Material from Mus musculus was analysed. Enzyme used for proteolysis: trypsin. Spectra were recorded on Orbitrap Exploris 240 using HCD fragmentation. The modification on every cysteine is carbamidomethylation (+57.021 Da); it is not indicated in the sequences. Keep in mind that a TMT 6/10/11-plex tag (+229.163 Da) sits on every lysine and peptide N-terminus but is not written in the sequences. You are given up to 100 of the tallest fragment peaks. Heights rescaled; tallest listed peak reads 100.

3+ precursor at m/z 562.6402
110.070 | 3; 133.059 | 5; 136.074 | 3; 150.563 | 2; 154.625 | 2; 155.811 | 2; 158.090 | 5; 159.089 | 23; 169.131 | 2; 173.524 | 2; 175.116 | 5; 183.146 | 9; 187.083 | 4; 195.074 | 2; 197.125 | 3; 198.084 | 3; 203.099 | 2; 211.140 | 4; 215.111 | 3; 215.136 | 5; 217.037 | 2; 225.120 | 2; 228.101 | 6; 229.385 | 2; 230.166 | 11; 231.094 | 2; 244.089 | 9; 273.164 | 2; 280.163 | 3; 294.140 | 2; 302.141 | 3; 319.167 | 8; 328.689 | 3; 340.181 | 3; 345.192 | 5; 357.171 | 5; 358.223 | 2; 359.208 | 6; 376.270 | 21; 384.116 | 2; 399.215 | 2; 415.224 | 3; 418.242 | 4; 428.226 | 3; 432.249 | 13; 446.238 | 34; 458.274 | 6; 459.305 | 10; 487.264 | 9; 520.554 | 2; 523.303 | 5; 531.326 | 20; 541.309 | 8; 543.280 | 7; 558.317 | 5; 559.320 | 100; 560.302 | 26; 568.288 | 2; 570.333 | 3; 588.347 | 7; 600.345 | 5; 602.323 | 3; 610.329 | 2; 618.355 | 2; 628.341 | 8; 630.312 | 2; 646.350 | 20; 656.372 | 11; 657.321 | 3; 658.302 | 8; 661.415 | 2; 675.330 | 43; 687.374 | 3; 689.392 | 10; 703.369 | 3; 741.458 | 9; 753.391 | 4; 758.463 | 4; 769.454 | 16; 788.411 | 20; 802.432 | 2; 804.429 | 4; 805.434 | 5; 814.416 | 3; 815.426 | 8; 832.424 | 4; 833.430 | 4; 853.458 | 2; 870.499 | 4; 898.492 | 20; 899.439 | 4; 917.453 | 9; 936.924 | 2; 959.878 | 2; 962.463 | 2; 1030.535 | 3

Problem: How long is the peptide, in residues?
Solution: Length: 13 residues.

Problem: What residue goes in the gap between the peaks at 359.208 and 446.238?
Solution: Delta = 87.030; match: serine (S) (residue mass 87.032).

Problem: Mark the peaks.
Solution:
175.12,y1 +R
319.17,y3 +SG
432.25,y4 +L
560.30,y5 +Q
675.33,y6 +D
788.41,y7 +L
917.45,y8 +E
1030.54,y9 +I
359.21,b1 +E
446.24,b2 +S
559.32,b3 +L
656.37,b4 +P
769.45,b5 +I
898.49,b6 +E
158.09,y1-17
215.11,y2-17
302.14,y3-17
415.22,y4-17
543.28,y5-17
657.32,y6-18
658.30,y6-17
899.44,y8-18
428.23,b2-18
541.31,b3-18
418.24,a2
531.33,a3
741.46,a5
870.50,a6
183.15,int. LP-28
211.14,int. LP
244.09,int. DQ
340.18,int. PIE
357.17,int. LDQ
568.29,int. PIELD
230.17,intact tag

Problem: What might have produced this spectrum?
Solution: ESLPIELDQLSGR (prob. 99%)

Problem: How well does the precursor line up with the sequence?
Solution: By calculation the m/z is 562.6472, which means an error of -12.5 ppm.

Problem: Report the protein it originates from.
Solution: Oxidation resistance protein 1 (Oxr1, Q4KMM3), residues 284 to 296.

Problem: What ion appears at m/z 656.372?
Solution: mz=656.372; ion=b4; description=the first 4 residues (ESLP), charge 1+

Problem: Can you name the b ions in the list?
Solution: b1, b2, b3, b4, b5 and b6.